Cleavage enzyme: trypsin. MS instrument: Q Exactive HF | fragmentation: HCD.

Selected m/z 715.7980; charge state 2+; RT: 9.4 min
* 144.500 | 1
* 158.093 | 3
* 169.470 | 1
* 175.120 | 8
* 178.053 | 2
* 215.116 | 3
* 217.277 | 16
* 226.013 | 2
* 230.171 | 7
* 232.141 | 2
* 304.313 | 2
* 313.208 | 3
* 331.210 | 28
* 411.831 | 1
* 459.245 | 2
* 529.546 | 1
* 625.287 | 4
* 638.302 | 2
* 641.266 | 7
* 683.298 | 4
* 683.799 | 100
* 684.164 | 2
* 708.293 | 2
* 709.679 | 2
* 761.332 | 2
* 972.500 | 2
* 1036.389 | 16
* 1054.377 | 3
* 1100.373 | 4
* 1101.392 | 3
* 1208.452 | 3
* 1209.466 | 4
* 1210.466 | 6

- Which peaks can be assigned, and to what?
  175.120 y1, 232.141 y2, 331.210 y3, 1054.377 y8, 1100.373 b6, 158.093 y1-NH3, 215.116 y2-NH3, 1036.389 y8-H2O, 761.332 b4-CH4SO, 683.799 parent-CH4SO^2, 230.171 whole tag

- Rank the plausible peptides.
  [TMT6plex]-M[Oxidation]QC[Carbamidomethyl]C[Carbamidomethyl]C[Carbamidomethyl]DVGR
Estimated confidence: secure, 98%
Alternative assignments: none

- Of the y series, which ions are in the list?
  y1, y2, y3 and y8.